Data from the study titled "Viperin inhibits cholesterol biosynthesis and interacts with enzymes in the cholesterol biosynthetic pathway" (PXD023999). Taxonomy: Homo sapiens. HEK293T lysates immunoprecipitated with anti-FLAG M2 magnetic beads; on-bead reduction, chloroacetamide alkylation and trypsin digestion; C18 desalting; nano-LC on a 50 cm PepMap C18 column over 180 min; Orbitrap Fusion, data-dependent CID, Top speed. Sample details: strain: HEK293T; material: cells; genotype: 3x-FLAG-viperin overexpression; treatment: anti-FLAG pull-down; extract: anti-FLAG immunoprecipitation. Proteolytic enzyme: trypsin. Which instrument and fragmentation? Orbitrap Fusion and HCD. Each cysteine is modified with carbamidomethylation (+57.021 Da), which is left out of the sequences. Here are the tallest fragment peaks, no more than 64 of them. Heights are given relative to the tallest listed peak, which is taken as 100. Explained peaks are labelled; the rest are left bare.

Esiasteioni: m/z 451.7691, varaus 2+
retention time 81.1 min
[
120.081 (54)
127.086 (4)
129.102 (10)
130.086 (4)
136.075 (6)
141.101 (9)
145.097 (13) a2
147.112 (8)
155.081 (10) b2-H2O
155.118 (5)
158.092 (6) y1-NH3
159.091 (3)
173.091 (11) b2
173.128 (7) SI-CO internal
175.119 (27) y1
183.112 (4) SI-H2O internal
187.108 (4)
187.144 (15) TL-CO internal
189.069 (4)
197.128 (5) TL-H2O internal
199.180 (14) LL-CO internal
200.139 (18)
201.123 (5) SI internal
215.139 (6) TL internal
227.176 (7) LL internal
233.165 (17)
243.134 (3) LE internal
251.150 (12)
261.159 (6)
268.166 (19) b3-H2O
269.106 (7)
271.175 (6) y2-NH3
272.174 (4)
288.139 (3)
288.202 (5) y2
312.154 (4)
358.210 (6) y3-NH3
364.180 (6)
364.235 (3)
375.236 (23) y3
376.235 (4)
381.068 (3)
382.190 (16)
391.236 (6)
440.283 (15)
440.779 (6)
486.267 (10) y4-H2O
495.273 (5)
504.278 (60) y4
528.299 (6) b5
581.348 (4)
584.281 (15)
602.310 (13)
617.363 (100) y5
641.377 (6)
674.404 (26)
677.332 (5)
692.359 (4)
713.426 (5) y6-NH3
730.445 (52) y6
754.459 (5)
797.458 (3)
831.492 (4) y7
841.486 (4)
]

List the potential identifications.
ATLLESIR
Assignment confidence: 0.99

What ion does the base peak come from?
mz=617.363; ion=y5; description=the last 5 residues (LESIR), charge 1+

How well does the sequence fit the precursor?
The theoretical m/z is 451.7689, which gives an error of +0.4 ppm.

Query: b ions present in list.
b2 and b5.

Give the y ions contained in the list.
y1, y2, y3, y4, y5, y6 and y7.